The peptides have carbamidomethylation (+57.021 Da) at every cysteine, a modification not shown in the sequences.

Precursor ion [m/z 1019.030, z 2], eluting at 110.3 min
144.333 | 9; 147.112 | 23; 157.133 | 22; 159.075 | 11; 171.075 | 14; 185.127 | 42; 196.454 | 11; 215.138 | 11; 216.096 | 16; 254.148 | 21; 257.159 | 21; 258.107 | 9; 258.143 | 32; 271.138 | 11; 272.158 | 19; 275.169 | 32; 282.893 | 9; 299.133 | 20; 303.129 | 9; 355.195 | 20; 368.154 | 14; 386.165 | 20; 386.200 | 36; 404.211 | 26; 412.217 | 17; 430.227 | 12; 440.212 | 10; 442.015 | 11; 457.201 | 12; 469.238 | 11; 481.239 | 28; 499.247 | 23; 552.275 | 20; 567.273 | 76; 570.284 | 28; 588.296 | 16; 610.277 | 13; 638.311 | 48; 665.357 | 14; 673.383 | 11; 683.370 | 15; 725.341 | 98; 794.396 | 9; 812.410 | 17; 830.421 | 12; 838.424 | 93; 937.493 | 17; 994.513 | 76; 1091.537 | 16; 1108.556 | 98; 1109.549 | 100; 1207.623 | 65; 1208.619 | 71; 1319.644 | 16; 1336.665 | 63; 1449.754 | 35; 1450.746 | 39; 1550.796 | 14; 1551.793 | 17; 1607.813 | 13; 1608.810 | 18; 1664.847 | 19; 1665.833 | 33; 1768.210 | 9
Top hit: LASTGGTLEVNGVLSAYEQK
Match confidence: 99%
Mods: none
Intensity explained: 78%
Precursor neutral mass: 2036.045 Da
Residues whose order the peaks leave open: L1-A2
Annotation:
m/z 147.11: y1+
m/z 275.17: y2+
m/z 404.21: y3+
m/z 567.27: y4+
m/z 638.31: y5+
m/z 725.34: y6+
m/z 838.42: y7+
m/z 937.49: y8+
m/z 994.51: y9+
m/z 1108.56: y10+
m/z 1207.62: y11+
m/z 1336.67: y12+
m/z 1449.75: y13+
m/z 1550.80: y14+
m/z 1607.81: y15+
m/z 1664.85: y16+
m/z 185.13: b2+
m/z 272.16: b3+
m/z 430.23: b5+
m/z 588.30: b7+
m/z 830.42: b9+
m/z 257.16: y2-H2O+
m/z 258.14: y2-NH3+
m/z 386.20: y3-H2O+
m/z 1091.54: y10-NH3+
m/z 1319.64: y12-NH3+
m/z 254.15: b3-H2O+
m/z 355.20: b4-H2O+
m/z 412.22: b5-H2O+
m/z 469.24: b6-H2O+
m/z 570.28: b7-H2O+
m/z 683.37: b8-H2O+
m/z 812.41: b9-H2O+
m/z 157.13: a2+
m/z 159.08: internal-AS
m/z 215.14: internal-TL
m/z 216.10: internal-TGG
m/z 258.11: internal-EQ
m/z 271.14: internal-VNG
m/z 303.13: internal-STGG
m/z 1208.62: y11+ isotope
m/z 1450.75: y13+ isotope
m/z 1551.79: y14+ isotope
m/z 1608.81: y15+ isotope

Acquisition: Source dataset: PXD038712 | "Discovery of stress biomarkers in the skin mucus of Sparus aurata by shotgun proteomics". Sample organism: Sparus aurata. The proteins were cleaved with trypsin. Instrument = Q Exactive.